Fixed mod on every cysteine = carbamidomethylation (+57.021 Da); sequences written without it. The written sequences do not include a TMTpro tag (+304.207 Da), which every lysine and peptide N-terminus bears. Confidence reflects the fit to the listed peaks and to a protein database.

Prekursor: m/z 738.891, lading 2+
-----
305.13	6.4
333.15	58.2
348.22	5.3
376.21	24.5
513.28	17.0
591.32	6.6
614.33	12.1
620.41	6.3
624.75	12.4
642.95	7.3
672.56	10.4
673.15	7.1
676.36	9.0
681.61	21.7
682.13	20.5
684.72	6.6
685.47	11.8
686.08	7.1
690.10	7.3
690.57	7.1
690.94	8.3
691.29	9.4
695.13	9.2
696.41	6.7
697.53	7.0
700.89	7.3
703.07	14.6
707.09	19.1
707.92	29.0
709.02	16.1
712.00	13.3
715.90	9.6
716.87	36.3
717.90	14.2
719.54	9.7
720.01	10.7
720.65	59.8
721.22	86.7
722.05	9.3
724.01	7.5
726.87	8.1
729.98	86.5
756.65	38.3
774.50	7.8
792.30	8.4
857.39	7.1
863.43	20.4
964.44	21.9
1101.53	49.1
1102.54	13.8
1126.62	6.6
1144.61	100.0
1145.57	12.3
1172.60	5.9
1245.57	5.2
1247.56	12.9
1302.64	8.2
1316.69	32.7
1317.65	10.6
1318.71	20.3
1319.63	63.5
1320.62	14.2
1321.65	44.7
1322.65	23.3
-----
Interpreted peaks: y3 = 333.15 | a1 = 348.22 | b1 = 376.21 | b2 = 513.28 | b3 = 614.33 | y6 = 620.41 | b4 = 685.47 | y7 = 721.22 | y7 iso1 = 722.05 | precursor-18^2 = 729.98 | y8-18 = 774.50 | y8 = 792.30 | b6 = 857.39 | y9 = 863.43 | y10 = 964.44 | y11 = 1101.53 | y11 iso1 = 1102.54 | b9-18 = 1126.62 | b9 = 1144.61 | b9 iso1 = 1145.57 | b10 = 1245.57 | b11 = 1302.64
Best hit: AHTAATTADTGR - 99%
Mods: only the fixed ones
Elemental formula: C54[13C]7H102N18[15N]2O22
Share of listed intensity explained: 46%
Bond coverage: 9 of 11
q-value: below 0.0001
Source protein: Uncharacterized protein (KY5_5774, A0A291QGQ5)
Taxon: Streptomyces formicae
Precursor neutral mass: 1475.767 Da
Order not fixed by the main ion series: T7-D9

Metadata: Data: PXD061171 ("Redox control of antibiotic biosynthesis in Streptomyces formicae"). This one is from Streptomyces formicae. Sample details: material: whole-cell biomass; medium: SFM agar; time: 5 days growth. Proteins were digested with trypsin. Measured on Orbitrap Eclipse (CID). Fragment m/z values are accurate only to about 0.5.